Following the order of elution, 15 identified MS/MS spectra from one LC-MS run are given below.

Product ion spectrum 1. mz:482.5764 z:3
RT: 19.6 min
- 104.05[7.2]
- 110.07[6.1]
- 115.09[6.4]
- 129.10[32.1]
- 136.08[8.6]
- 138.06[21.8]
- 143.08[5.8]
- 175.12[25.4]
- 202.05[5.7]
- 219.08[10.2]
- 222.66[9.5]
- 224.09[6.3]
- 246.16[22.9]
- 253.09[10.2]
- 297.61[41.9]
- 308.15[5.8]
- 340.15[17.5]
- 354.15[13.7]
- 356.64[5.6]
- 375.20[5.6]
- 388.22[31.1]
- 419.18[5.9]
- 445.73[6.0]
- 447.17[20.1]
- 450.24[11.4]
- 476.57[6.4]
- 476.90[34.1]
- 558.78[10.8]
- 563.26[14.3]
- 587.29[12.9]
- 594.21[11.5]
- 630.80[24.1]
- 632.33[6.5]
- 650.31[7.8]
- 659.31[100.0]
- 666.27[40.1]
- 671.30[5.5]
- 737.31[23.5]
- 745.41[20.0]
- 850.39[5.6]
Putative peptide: KGSGPEDMAEIRR
Assignment confidence: 99%
What each peak is: 104.05 is immonium M; 175.12 is y1; 222.66 is y3 2+; 388.22 is y6 2+; 445.73 is y7 2+; 476.57 is precursor-H2O 3+; 476.90 is precursor-NH3 3+; 558.78 is y9 2+; 587.29 is y10 2+; 630.80 is y11 2+; 650.31 is y12-H2O 2+; 659.31 is y12 2+; 671.30 is b7

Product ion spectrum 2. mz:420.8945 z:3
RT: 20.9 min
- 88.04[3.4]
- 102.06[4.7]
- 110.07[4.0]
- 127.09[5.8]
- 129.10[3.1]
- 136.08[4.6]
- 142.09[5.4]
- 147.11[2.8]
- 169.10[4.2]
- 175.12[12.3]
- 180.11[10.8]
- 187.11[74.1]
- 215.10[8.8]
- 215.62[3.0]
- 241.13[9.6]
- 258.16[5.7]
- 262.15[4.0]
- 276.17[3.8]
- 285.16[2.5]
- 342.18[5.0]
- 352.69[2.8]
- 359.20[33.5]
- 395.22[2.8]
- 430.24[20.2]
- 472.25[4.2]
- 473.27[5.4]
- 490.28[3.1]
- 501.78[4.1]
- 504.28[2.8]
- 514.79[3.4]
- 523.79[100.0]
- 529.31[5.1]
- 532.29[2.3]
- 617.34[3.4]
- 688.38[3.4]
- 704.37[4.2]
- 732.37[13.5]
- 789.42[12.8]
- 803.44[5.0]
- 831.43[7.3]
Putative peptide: DVTRPYVAPSR
Assignment confidence: 99%
What each peak is: 88.04 is a1; 136.08 is immonium Y; 169.10 is int AP; 175.12 is y1; 180.11 is y3 2+; 187.11 is a2; 215.10 is b2; 215.62 is y4 2+; 258.16 is int TR; 262.15 is y2; 285.16 is b5 2+; 342.18 is y3-NH3; 359.20 is y3; 395.22 is y7 2+; 430.24 is y4; 472.25 is b4; 473.27 is y8 2+; 514.79 is y9-H2O 2+; 523.79 is y9 2+; 529.31 is y5; 704.37 is a6; 732.37 is b6; 789.42 is y7; 803.44 is a7; 831.43 is b7

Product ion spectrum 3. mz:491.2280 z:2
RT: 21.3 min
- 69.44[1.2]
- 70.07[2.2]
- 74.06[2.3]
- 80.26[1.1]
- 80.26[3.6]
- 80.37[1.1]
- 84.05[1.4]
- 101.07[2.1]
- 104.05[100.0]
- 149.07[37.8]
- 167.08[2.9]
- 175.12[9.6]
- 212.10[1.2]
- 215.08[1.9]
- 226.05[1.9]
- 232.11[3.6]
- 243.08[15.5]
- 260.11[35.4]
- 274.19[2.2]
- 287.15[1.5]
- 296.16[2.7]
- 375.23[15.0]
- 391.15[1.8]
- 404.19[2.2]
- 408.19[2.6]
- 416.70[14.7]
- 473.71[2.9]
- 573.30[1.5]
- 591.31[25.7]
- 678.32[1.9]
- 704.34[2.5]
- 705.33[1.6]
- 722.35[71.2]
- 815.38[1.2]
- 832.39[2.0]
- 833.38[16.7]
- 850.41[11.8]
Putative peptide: MQMTDTVR
Assignment confidence: 99%
What each peak is: 74.06 is immonium T; 84.05 is immonium Q-NH3; 101.07 is immonium Q; 104.05 is immonium M; 175.12 is y1; 232.11 is a2; 243.08 is b2-NH3; 260.11 is b2; 274.19 is y2; 287.15 is y5-H2O 2+; 296.16 is y5 2+; 375.23 is y3; 391.15 is b3; 416.70 is y7-H2O 2+; 573.30 is y5-H2O; 591.31 is y5; 704.34 is y6-H2O; 705.33 is y6-NH3; 722.35 is y6; 832.39 is y7-H2O; 833.38 is y7-NH3; 850.41 is y7

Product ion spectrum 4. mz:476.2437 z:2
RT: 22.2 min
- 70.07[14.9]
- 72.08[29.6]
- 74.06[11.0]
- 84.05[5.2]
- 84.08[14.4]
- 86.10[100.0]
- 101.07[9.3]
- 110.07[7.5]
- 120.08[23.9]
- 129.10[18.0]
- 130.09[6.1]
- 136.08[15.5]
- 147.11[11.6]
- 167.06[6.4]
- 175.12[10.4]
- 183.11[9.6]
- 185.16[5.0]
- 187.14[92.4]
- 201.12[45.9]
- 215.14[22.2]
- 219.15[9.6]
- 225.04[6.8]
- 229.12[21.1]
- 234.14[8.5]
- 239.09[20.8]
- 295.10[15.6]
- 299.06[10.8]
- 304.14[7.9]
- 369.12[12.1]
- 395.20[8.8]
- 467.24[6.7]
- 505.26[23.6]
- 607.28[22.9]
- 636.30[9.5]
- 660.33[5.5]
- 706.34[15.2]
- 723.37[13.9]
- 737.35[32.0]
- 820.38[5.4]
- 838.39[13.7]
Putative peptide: LDTFQAEK
Assignment confidence: 90%
What each peak is: 74.06 is immonium T; 84.05 is immonium E-H2O; 84.08 is immonium K-NH3; 86.10 is immonium L/I; 101.07 is immonium Q; 120.08 is immonium F; 129.10 is y1-H2O; 130.09 is y1-NH3; 147.11 is y1; 201.12 is a2; 229.12 is b2; 467.24 is precursor-H2O 2+; 706.34 is y6-NH3; 723.37 is y6; 820.38 is y7-H2O; 838.39 is y7

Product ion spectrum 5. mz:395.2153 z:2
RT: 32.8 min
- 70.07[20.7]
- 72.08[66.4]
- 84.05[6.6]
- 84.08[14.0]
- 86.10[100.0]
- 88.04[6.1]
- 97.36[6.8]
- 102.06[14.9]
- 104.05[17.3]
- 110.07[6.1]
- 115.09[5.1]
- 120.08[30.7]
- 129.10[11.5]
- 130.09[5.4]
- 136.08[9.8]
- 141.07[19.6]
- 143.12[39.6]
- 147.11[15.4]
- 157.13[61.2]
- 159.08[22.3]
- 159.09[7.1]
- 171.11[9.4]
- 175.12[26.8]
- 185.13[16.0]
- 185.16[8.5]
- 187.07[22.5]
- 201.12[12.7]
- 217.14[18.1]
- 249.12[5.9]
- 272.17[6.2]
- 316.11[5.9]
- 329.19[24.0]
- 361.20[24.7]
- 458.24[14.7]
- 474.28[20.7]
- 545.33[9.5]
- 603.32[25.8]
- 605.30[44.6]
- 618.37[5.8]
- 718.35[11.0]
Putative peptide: ALFEGPR
Assignment confidence: 99%
What each peak is: 70.07 is immonium P; 84.05 is immonium E-H2O; 86.10 is immonium L/I; 102.06 is immonium E; 120.08 is immonium F; 157.13 is a2; 159.08 is int EG-CO; 175.12 is y1; 185.13 is b2; 187.07 is int EG; 272.17 is y2; 329.19 is y3; 458.24 is y4; 605.30 is y5

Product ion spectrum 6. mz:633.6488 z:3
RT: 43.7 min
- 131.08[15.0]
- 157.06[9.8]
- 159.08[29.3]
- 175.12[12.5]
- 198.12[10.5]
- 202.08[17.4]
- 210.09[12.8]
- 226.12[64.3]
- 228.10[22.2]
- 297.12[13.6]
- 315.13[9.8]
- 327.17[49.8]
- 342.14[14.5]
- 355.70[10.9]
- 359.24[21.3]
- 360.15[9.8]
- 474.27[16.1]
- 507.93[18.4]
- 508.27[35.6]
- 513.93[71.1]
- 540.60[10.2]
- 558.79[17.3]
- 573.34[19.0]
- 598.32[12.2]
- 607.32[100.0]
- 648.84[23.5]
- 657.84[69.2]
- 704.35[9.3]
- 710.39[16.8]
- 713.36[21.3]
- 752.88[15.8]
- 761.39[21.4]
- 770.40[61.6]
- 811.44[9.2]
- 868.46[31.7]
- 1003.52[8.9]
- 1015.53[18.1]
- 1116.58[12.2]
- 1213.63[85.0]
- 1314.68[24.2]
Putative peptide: ASSNPQTPTFGTHVDLAR
Assignment confidence: 99%
What each peak is: 131.08 is a2; 159.08 is b2; 175.12 is y1; 198.12 is int PQ-CO; 202.08 is int SN; 226.12 is int PQ; 228.10 is b3-H2O; 327.17 is int PQT; 342.14 is b4-H2O; 355.70 is y6 2+; 359.24 is y3; 360.15 is b4; 474.27 is y4; 508.27 is y9 2+; 558.79 is y10 2+; 573.34 is y5; 598.32 is y11-H2O 2+; 607.32 is y11 2+; 648.84 is y12-H2O 2+; 657.84 is y12 2+; 710.39 is y6; 713.36 is y13-NH3 2+; 761.39 is y14-H2O 2+; 770.40 is y14 2+; 811.44 is y7; 868.46 is y8; 1015.53 is y9; 1116.58 is y10; 1213.63 is y11; 1314.68 is y12

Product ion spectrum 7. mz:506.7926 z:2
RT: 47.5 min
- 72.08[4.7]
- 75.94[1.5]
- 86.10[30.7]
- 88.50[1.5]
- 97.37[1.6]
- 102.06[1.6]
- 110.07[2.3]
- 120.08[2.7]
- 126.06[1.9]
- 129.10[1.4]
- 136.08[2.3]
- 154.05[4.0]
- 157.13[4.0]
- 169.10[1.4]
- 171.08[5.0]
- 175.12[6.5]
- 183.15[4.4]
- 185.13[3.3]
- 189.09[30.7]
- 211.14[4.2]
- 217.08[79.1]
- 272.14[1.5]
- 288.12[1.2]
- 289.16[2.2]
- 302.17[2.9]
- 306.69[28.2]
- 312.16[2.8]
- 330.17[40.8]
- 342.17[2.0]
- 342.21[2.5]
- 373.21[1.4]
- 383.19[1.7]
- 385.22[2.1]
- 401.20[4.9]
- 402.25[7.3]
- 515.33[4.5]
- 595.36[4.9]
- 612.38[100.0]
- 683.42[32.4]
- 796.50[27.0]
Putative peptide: SELAPILNR
Assignment confidence: 99%
What each peak is: 86.10 is immonium L/I; 102.06 is immonium E; 157.13 is int LA-CO; 169.10 is int AP; 175.12 is y1; 183.15 is int PI-CO; 185.13 is int LA; 189.09 is a2; 211.14 is int PI; 217.08 is b2; 272.14 is y2-NH3; 289.16 is y2; 302.17 is a3; 306.69 is y5 2+; 312.16 is b3-H2O; 330.17 is b3; 342.21 is y6 2+; 373.21 is a4; 383.19 is b4-H2O; 385.22 is y3-NH3; 401.20 is b4; 402.25 is y3; 515.33 is y4; 595.36 is y5-NH3; 612.38 is y5; 683.42 is y6; 796.50 is y7

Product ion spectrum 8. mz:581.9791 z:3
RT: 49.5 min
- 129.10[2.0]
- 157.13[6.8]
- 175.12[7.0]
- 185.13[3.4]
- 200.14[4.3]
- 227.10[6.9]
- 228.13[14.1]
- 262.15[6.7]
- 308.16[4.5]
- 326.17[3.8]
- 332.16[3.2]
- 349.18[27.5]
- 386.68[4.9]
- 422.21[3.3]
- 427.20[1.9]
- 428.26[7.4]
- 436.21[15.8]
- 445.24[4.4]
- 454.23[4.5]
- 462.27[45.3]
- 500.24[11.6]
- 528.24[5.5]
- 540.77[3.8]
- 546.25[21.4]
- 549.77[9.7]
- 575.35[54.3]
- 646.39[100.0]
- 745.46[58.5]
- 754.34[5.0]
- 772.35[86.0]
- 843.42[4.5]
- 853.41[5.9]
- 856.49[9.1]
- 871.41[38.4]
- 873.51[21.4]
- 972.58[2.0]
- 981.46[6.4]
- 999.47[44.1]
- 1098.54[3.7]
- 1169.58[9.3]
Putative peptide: KGDTGSPEVQVAILSSR
Assignment confidence: 99%
What each peak is: 157.13 is int AI-CO; 175.12 is y1; 185.13 is int AI; 200.14 is int VQ-CO; 227.10 is int PE; 228.13 is int VQ; 262.15 is y2; 308.16 is int PEV-H2O; 326.17 is int PEV; 332.16 is y3-NH3; 349.18 is y3; 386.68 is b8 2+; 427.20 is b9-H2O 2+; 428.26 is y8-H2O 2+; 436.21 is b9 2+; 445.24 is y4-NH3; 454.23 is int PEVQ; 462.27 is y4; 500.24 is b10 2+; 528.24 is b6-H2O; 540.77 is b11-H2O 2+; 546.25 is b6; 549.77 is b11 2+; 575.35 is y5; 646.39 is y6; 745.46 is y7; 754.34 is b8-H2O; 772.35 is b8; 843.42 is a9; 853.41 is b9-H2O; 856.49 is y8-NH3; 871.41 is b9; 873.51 is y8; 972.58 is y9; 981.46 is b10-H2O; 999.47 is b10; 1098.54 is b11; 1169.58 is b12

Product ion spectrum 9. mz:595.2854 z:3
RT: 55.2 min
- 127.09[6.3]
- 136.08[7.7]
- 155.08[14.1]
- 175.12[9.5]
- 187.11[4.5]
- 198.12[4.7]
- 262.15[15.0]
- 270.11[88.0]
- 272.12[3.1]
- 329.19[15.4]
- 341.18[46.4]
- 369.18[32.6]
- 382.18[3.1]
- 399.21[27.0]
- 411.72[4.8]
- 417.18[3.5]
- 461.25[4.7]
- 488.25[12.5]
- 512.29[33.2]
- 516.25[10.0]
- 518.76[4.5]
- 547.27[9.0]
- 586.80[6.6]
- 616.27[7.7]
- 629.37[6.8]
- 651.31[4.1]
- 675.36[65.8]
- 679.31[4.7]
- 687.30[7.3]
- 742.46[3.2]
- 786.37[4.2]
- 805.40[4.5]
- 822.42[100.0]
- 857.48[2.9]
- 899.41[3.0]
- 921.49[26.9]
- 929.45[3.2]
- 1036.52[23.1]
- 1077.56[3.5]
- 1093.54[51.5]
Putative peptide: EDQVGELGAVVAGDDPGR
Assignment confidence: 90%
What each peak is: 175.12 is y1; 329.19 is y3; 616.27 is y6; 687.30 is y7; 786.37 is y8; 899.41 is b9

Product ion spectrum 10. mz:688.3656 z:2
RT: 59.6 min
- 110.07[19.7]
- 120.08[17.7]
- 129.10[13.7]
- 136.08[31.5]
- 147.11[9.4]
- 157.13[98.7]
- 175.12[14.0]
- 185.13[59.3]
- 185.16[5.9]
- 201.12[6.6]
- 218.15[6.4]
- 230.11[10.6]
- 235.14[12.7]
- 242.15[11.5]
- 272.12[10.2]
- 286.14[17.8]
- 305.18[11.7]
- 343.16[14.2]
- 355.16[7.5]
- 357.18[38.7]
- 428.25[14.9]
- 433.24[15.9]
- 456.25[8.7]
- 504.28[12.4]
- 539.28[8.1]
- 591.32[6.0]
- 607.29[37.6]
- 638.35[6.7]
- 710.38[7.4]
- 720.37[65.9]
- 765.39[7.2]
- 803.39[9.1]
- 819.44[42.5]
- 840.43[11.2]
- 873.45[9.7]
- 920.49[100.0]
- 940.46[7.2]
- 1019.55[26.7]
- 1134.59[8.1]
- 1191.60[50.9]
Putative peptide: ALGDVTVLCAGASAK
Assignment confidence: 90%
What each peak is: 129.10 is y1-H2O; 147.11 is y1; 157.13 is a2; 185.13 is b2; 201.12 is y2-NH3; 218.15 is y2; 230.11 is int ASA; 242.15 is b3; 272.12 is int GDV; 286.14 is int LGD; 305.18 is y3; 357.18 is b4; 428.25 is a5; 433.24 is y5; 456.25 is b5; 504.28 is y6; 539.28 is b6-H2O; 607.29 is y7; 638.35 is b7-H2O; 720.37 is y8; 819.44 is y9; 920.49 is y10; 1019.55 is y11; 1134.59 is y12; 1191.60 is y13

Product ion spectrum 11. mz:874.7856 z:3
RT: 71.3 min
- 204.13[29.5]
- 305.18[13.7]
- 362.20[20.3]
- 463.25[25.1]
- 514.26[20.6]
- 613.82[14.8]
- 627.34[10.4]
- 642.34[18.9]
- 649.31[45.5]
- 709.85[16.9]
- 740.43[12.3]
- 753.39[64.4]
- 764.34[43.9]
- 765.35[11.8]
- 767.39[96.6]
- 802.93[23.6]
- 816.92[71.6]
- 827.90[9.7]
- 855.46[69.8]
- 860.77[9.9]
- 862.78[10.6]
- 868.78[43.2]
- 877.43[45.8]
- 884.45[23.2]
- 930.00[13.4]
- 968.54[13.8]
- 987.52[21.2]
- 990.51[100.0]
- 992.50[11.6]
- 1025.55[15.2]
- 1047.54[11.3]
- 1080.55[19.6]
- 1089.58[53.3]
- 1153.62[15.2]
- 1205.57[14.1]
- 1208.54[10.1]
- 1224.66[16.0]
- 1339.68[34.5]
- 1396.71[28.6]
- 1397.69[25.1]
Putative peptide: LREDILDLGQADGHVLIDGETGTGK
Assignment confidence: 99%
What each peak is: 204.13 is y2; 305.18 is y3; 362.20 is y4; 463.25 is y5; 514.26 is b4; 613.82 is y12 2+; 627.34 is b5; 642.34 is y13 2+; 649.31 is y7; 740.43 is b6; 764.34 is y8; 767.39 is b14 2+; 816.92 is b15 2+; 827.90 is y17 2+; 855.46 is b7; 868.78 is precursor-H2O 3+; 877.43 is y9; 884.45 is y18 2+; 930.00 is b17 2+; 968.54 is b8; 987.52 is b18 2+; 990.51 is y10; 1025.55 is b9; 1080.55 is b20 2+; 1089.58 is y11; 1153.62 is b10; 1224.66 is b11; 1339.68 is b12; 1396.71 is b13

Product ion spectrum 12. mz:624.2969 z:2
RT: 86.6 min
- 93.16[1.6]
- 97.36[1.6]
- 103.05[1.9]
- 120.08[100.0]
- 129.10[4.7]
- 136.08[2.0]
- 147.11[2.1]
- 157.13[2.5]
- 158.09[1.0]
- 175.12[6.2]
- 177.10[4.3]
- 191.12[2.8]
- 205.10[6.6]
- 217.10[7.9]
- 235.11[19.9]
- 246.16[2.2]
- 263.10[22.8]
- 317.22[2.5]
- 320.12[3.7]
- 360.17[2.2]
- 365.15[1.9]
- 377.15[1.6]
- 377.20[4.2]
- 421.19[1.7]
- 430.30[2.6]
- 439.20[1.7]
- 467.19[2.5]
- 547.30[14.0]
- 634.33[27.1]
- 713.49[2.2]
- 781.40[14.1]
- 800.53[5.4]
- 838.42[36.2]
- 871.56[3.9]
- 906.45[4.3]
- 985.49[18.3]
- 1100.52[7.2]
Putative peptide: FDFGFSGIMAR
Assignment confidence: 99%
What each peak is: 120.08 is immonium F; 158.09 is y1-NH3; 175.12 is y1; 177.10 is int FG-CO; 205.10 is int FG; 235.11 is a2; 246.16 is y2; 263.10 is b2; 320.12 is int DFG; 360.17 is y3-NH3; 377.20 is y3; 439.20 is a4; 467.19 is b4; 547.30 is y5; 634.33 is y6; 781.40 is y7; 838.42 is y8; 985.49 is y9; 1100.52 is y10
Probable second peptide in the scan: GGFDASALVLGLK, charge 2, m/z 624.35; its peaks: 147.11 is y1; 317.22 is y3; 377.15 is b4; 430.30 is y4; 713.49 is y7; 800.53 is y8; 871.56 is y9

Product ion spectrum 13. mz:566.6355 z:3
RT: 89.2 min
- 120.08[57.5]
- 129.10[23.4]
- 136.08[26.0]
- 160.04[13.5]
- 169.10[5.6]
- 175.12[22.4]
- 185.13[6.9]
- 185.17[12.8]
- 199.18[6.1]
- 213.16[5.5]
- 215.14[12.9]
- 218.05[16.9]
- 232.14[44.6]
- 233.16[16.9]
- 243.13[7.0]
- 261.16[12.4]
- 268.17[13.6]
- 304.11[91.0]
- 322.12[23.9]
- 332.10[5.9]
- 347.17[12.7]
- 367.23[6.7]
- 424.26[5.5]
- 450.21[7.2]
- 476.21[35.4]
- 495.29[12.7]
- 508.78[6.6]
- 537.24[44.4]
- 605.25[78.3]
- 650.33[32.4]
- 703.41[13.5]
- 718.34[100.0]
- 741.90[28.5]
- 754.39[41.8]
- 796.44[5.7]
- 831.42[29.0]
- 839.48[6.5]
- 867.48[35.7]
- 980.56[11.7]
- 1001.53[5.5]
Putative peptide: APVAGVAMGLILEEDGR
Assignment confidence: 99%
What each peak is: 169.10 is b2; 175.12 is y1; 215.14 is int LE-CO; 232.14 is y2; 243.13 is int LE; 268.17 is b3; 347.17 is y3; 424.26 is int PVAGV; 476.21 is y4; 495.29 is b6; 605.25 is y5; 718.34 is y6; 754.39 is b9; 831.42 is y7; 839.48 is a10; 867.48 is b10; 980.56 is b11; 1001.53 is y9

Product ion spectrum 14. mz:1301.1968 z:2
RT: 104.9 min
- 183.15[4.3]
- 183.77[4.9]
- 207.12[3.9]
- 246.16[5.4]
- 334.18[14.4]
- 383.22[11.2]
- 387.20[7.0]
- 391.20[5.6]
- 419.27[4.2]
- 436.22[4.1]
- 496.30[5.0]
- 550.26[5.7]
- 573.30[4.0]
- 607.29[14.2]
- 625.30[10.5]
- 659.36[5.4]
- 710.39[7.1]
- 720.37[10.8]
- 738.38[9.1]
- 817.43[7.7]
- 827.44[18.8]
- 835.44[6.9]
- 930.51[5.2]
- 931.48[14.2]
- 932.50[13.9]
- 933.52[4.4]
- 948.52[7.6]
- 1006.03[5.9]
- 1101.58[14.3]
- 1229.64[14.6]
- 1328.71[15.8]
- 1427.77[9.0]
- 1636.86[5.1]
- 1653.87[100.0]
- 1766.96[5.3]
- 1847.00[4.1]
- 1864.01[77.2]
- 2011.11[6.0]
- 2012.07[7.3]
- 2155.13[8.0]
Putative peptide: IGYIGSFPIPEVVQGINSAYIHAR
Assignment confidence: 99%
What each peak is: 246.16 is y2; 334.18 is b3; 383.22 is y3; 391.20 is int GYIG; 496.30 is y4; 573.30 is b6-H2O; 659.36 is y5; 710.39 is a7; 720.37 is b7-H2O; 738.38 is b7; 817.43 is y7; 827.44 is y15 2+; 835.44 is b8; 930.51 is b9-H2O; 931.48 is y8; 932.50 is y17 2+; 948.52 is b9; 1006.03 is y18 2+; 1101.58 is y10; 1229.64 is y11; 1328.71 is y12; 1427.77 is y13; 1636.86 is y15-NH3; 1653.87 is y15; 1766.96 is y16; 1847.00 is y17-NH3; 1864.01 is y17; 2155.13 is y20

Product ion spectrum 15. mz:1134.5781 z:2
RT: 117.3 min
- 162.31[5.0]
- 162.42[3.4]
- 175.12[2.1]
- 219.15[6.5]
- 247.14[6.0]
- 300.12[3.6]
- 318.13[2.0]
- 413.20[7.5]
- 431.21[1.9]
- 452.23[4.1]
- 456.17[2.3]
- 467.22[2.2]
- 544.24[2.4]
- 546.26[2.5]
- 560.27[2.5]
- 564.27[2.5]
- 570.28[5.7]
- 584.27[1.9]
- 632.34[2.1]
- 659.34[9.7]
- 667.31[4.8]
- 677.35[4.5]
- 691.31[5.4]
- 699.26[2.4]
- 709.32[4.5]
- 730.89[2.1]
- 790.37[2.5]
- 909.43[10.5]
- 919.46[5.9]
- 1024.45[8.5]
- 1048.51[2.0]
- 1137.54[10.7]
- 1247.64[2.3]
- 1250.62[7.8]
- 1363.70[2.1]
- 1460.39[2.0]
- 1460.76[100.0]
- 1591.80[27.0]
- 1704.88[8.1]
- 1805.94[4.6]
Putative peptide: FVSETLMPLILDLEAEYER
Assignment confidence: 99%
What each peak is: 175.12 is y1; 219.15 is a2; 247.14 is b2; 300.12 is int SET-H2O; 318.13 is int SET; 431.21 is int SETL; 467.22 is y3; 546.26 is b5-H2O; 560.27 is y9-H2O 2+; 564.27 is b5; 659.34 is b6-H2O; 667.31 is y5; 677.35 is b6; 730.89 is y12 2+; 790.37 is b7-H2O; 909.43 is y7; 1024.45 is y8; 1137.54 is y9; 1250.62 is y10; 1363.70 is y11; 1460.76 is y12; 1591.80 is y13; 1704.88 is y14; 1805.94 is y15

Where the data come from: The sample comes from Paracoccus denitrificans SD1. Experimental condition: material: cells. The protein sample was treated with trypsin for digestion. Run on Orbitrap Exploris 480, fragmented with HCD.